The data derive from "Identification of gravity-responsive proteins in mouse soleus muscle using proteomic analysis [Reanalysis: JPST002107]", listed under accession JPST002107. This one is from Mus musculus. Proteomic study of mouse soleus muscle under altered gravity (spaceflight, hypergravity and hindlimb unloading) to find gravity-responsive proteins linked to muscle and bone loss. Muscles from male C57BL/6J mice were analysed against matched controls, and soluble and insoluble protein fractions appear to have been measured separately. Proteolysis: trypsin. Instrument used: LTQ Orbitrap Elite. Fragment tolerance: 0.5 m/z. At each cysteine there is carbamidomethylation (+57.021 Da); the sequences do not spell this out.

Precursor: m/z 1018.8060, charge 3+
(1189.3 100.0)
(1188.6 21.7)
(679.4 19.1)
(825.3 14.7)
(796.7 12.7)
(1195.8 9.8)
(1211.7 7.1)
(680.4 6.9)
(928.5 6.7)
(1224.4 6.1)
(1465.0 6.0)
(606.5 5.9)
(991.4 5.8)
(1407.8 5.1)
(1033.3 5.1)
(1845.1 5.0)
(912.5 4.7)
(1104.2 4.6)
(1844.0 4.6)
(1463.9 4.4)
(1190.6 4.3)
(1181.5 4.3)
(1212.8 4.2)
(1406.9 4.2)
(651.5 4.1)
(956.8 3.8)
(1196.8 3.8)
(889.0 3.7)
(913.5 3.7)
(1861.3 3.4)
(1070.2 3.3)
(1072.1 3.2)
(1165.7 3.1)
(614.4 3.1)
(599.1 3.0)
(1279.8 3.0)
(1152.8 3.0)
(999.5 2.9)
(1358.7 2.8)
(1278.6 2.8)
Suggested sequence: no reliable match